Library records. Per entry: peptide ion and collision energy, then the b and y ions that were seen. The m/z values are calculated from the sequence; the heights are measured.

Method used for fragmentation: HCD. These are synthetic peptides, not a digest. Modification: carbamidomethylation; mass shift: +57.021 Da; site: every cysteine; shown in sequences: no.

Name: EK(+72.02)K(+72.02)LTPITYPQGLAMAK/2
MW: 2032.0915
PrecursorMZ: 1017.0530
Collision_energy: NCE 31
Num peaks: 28
147.113 16 y1+
218.150 9 y2+
330.166 30 b2+
349.190 2 y3+
408.226 1 y8++
420.228 5 y4+
530.282 60 b3+
590.333 8 y6+
643.366 12 b4+
645.350 4 y12++
658.361 5 b10++
718.392 2 y7+
744.414 14 b5+
752.416 4 y14++
815.444 64 y8+
841.467 1 b6+
908.482 1 b15++
952.532 4 y16++
978.508 17 y9+
1055.598 1 b8+
1079.555 20 y10+
1192.639 4 y11+
1218.662 1 b9+
1289.692 100 y12+
1390.740 29 y13+
1443.773 2 b11+
1503.824 7 y14+
1703.940 1 y15+

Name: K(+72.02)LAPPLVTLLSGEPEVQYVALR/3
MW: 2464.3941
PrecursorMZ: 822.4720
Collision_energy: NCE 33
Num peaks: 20
175.119 37 y1+
288.203 7 y2+
314.207 17 b2+
359.240 8 y3+
385.245 14 b3+
396.255 12 b7++
446.779 18 b8++
458.309 11 y4+
537.801 23 y9++
692.434 19 b6+
749.430 7 y6+
791.503 18 b7+
848.499 17 y7+
892.550 23 b8+
977.541 10 y8+
1074.594 100 y9+
1076.604 6 y20++
1260.658 38 y11+
1347.690 44 y12+
1460.774 15 y13+

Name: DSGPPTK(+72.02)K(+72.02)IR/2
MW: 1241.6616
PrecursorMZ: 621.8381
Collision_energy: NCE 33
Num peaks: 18
175.119 14 y1+
203.066 2 b2+
260.088 2 b3+
288.203 26 y2+
357.140 4 b4+
443.771 19 y6++
454.193 1 b5+
488.319 11 y3+
492.298 89 y7++
520.809 8 y8++
555.241 1 b6+
688.435 11 y4+
755.357 1 b7+
789.483 16 y5+
886.536 100 y6+
955.473 1 b8+
983.588 18 y7+
1040.610 7 y8+

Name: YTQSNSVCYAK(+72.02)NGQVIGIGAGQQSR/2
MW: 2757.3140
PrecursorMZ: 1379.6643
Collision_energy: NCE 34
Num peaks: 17
175.119 18 y1+
262.151 6 y2+
265.118 4 b2+
390.210 8 y3+
575.290 22 y5+
646.327 8 y6+
703.348 89 y7+
816.432 13 y8+
873.454 100 y9+
986.538 50 y10+
1085.606 22 y11+
1213.665 7 y12+
1270.686 35 y13+
1384.729 32 y14+
1584.845 22 y15+
1655.882 19 y16+
1818.946 5 y17+

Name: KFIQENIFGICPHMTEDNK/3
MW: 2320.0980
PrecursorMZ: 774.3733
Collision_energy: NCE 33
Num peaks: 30
147.113 37 y1+
261.156 77 y2+
276.171 16 b2+
376.183 15 y3+
389.255 21 b3+
437.690 31 y7++
486.216 16 y8++
505.225 8 y4+
517.313 9 b4+
566.232 14 y9++
606.273 29 y5+
646.356 14 b5+
651.284 9 y11++
724.818 12 y12++
737.313 34 y6+
760.399 32 b6+
792.903 7 b13++
873.483 35 b7+
874.372 33 y7+
966.933 8 y16++
971.425 100 y8+
1020.551 11 b8+
1030.982 18 b17++
1077.573 48 b9+
1131.456 37 y9+
1190.657 31 b10+
1244.540 9 y10+
1301.561 51 y11+
1350.688 8 b11+
1448.630 36 y12+

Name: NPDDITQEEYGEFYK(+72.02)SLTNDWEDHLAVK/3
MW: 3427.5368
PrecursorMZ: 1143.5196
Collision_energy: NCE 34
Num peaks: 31
147.113 30 y1+
212.103 32 b2+
246.181 18 y2+
317.218 32 y3+
327.130 8 b3+
430.302 24 y4+
442.157 100 b4+
555.241 27 b5+
567.361 57 y5+
613.794 4 y10++
656.289 14 b6+
664.318 5 y11++
682.388 23 y6+
764.376 4 y13++
784.347 11 b7+
811.431 21 y7+
913.390 14 b8+
997.510 40 y8+
1042.432 22 b9+
1112.531 19 y18++
1112.537 19 y9+
1205.496 8 b10+
1226.580 36 y10+
1262.517 6 b11+
1327.628 56 y11+
1391.560 12 b12+
1440.712 22 y12+
1527.744 58 y13+
1538.628 4 b13+
1727.860 16 y14+
1890.923 6 y15+

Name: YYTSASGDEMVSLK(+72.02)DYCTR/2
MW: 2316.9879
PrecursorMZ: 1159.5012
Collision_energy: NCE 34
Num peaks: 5
175.119 96 y1+
276.167 17 y2+
327.134 100 b2+
428.182 40 b3+
1645.720 25 y13+

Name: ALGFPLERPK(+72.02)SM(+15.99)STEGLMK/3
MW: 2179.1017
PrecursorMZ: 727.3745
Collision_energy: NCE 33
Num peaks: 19
147.113 31 y1+
185.128 65 b2+
242.150 77 b3+
278.153 35 y2+
389.218 7 b4+
391.237 5 y3+
448.259 18 y4+
486.271 3 b5+
577.301 7 y5+
678.349 3 y6+
726.863 6 y12++
765.381 5 y7+
791.384 11 y13++
847.926 11 y14++
884.499 2 b8+
896.453 100 y15++
969.987 5 y16++
998.498 28 y17++
1296.617 4 y11+

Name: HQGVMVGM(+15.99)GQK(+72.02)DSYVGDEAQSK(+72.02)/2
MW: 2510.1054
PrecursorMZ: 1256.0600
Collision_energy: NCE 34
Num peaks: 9
110.071 28 Imm-H
266.125 56 b2+
323.146 28 b3+
553.255 48 b5+
634.304 47 y5+
652.324 30 b6+
806.353 100 y7+
905.421 35 y8+
1155.516 28 y10+